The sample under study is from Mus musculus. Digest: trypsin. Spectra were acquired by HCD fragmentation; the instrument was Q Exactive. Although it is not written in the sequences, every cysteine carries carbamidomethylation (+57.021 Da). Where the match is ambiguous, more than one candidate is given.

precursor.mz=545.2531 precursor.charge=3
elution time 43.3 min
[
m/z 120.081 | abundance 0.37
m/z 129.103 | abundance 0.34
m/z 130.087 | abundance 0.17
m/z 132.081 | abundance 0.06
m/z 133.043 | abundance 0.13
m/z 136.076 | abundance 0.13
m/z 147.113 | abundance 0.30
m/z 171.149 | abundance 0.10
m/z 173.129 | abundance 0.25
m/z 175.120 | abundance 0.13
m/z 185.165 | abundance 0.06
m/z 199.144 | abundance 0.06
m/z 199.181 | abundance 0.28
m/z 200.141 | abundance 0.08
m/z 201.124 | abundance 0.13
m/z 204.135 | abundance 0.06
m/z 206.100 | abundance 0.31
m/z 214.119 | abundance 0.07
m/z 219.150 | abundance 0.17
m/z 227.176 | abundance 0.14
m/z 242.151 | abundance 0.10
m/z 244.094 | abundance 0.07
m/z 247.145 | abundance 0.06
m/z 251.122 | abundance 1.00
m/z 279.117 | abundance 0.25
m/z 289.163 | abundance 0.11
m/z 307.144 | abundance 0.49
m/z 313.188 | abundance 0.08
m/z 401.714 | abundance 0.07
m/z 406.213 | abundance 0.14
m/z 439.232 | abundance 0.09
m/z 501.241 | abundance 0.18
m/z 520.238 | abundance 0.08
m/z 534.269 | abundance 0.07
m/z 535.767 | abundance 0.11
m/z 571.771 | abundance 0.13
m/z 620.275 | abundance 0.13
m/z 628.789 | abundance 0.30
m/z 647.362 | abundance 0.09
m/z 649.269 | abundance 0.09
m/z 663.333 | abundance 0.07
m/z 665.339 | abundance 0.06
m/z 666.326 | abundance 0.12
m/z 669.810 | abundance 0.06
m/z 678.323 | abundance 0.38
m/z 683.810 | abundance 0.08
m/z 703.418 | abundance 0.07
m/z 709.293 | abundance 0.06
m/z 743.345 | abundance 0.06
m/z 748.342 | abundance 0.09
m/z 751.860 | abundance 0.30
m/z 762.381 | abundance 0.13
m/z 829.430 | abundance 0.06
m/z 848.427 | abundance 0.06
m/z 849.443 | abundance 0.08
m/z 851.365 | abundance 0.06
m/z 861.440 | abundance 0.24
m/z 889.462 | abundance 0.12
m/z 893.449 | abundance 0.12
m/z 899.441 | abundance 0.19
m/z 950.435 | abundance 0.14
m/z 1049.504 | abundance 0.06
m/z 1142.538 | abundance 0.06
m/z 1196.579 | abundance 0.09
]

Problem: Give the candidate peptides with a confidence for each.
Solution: MFVNNEHDLQVCK (high)

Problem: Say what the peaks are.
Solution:
147.113	y1
307.144	y2
406.213	y3
534.269	y4
647.362	y5
762.381	y6
899.441	y7
1142.538	y9
571.771	y9 2+
628.789	y10 2+
678.323	y11 2+
751.860	y12 2+
279.117	b2
129.103	y1-H2O
130.087	y1-NH3
620.275	y10-NH3 2+
669.810	y11-NH3 2+
743.345	y12-NH3 2+
251.122	a2
214.119	int(VN)
219.150	int(FV-CO)
242.151	int(LQ)
244.094	int(NE)
247.145	int(FV)
120.081	Imm-F
133.043	Imm-C(cam)